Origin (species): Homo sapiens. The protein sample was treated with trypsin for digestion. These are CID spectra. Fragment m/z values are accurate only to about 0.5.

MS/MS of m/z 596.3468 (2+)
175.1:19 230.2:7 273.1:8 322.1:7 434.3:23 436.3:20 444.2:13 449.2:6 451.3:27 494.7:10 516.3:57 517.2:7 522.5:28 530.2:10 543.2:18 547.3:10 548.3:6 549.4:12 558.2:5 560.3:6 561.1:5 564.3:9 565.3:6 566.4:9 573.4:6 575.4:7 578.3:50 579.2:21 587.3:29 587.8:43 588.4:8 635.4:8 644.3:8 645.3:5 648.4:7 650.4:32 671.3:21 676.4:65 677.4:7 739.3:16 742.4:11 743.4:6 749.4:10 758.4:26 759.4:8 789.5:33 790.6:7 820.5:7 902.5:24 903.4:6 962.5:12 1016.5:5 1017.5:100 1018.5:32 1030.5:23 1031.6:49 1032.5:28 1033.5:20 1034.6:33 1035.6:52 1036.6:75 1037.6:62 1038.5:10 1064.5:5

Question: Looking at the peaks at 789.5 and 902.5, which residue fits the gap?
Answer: A residue mass of 113.1, that of leucine or isoleucine (L/I), matches the observed gap of 113.0.

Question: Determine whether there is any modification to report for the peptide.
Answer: Yes, specifically a TMTpro tag on the N-terminus.

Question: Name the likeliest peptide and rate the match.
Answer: [TMTpro]-ELELLDR
Reliability: high
Next best: none

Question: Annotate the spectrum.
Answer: y1 (175.1) | y2-NH3 (273.1) | b1 (434.3) | y4 (516.3) | y4+i (517.2) | b2 (547.3) | p-H2O²⁺ (587.3) | a3 (648.4) | b3 (676.4) | b3+i (677.4) | y6 (758.4) | y6+i (759.4) | b4 (789.5) | b4+i (790.6) | b5 (902.5) | b5+i (903.4) | b6 (1017.5) | b6+i (1018.5)

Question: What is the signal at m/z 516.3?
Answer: The annotation at m/z 516.3 is y4, which stands for the last 4 residues (LLDR), charge 1+.